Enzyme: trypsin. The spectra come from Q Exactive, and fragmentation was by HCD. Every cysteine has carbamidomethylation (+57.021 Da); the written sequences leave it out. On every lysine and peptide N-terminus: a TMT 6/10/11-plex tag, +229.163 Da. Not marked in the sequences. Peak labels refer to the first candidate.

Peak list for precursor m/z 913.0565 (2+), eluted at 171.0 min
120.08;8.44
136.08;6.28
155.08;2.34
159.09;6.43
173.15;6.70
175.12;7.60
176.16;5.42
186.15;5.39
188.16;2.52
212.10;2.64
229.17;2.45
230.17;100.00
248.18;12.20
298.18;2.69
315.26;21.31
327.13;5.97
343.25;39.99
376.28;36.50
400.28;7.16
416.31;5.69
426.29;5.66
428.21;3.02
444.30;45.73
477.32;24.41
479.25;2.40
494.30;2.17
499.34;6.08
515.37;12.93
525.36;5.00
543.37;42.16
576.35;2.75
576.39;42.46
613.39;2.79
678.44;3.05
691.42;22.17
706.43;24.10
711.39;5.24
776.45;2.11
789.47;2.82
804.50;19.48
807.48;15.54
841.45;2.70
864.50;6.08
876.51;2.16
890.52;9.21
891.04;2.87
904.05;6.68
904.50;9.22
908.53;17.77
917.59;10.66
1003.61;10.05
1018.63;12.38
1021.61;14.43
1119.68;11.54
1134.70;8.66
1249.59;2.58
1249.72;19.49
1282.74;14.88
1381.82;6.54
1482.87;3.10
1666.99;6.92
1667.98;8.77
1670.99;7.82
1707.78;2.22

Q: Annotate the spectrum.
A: y1 +K at 376.28, y2 +T at 477.32, y3 +V at 576.39, y4 +D at 691.42, y5 +I at 804.50, y6 +L at 917.59, y7 +T at 1018.63, y8 +T at 1119.68, y9 +Y at 1282.74, y10 +V at 1381.82, y11 +T at 1482.87, b1 +L at 343.25, b2 +T at 444.30, b3 +V at 543.37, b4 +Y at 706.43, b5 +T at 807.48, b6 +T at 908.53, b7 +L at 1021.61, b8 +I at 1134.70, b9 +D at 1249.72, b2-H2O at 426.29, b3-H2O at 525.36, b5-H2O at 789.47, b6-H2O at 890.52, b7-H2O at 1003.61, a1 at 315.26, a2 at 416.31, a3 at 515.37, a4 at 678.44, precursor-H2O++ at 904.05, internal YTTL at 479.25, imm Y at 136.08, cleaved tag at 230.17

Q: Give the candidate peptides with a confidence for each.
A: LTVYTTLIDVTK (confidence 0.99)

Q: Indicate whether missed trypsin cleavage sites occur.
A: Missed cleavages: none.

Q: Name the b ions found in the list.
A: b1, b2, b3, b4, b5, b6, b7, b8 and b9.

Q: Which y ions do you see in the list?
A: y1, y2, y3, y4, y5, y6, y7, y8, y9, y10 and y11.

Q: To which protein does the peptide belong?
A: Acid ceramidase (ASAH1, Q13510), residues 367 to 378.